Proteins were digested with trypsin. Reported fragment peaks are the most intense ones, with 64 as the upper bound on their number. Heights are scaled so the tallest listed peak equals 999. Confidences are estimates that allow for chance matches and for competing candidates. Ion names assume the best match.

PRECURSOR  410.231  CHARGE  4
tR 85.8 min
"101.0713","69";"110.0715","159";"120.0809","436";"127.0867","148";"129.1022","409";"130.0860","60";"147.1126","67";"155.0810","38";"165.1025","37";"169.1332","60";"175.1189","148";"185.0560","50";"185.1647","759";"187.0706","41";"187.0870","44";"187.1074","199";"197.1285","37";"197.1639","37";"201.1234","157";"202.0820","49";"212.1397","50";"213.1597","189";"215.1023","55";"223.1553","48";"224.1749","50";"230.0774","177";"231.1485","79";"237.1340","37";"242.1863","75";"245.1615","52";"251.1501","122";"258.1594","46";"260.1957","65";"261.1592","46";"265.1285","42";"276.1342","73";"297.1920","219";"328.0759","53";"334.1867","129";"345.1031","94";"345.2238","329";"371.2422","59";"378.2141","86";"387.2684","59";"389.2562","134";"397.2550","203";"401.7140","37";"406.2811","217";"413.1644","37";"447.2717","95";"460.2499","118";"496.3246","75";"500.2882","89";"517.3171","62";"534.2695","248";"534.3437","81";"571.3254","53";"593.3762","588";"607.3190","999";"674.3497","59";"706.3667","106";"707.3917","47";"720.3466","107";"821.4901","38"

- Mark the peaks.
  147.1126 = y1 +K; 260.1957 = y2 +L; 397.2550 = y3 +H; 496.3246 = y4 +V; 593.3762 = y5 +P; 297.1920 = y5++; 821.4901 = y7 +DL; 242.1863 = b2 +KL; 389.2562 = b3 +F; 517.3171 = b4 +Q; 129.1022 = y1-H2O; 130.0860 = y1-NH3; 345.2238 = y6-NH3++; 224.1749 = b2-H2O; 371.2422 = b3-H2O; 500.2882 = b4-NH3; 571.3254 = b5-NH3; 334.1867 = int PVH; 345.1031 = int DND; 447.2717 = int LPVH; 101.0713 = immonium Q; 110.0715 = immonium H; 120.0809 = immonium F

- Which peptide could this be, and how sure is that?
  1) KLFQADNDLPVHLK, probability 0.99

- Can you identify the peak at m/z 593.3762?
  Peak at m/z 593.3762, assigned y5: the last 5 residues (PVHLK), charge 1+.

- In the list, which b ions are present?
  b2, b3 and b4.

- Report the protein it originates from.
  Cytochrome c oxidase subunit 7A1, mitochondrial (Cox7a1, P56392), residues 31 to 44.

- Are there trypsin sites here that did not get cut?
  1 skipped, after K1.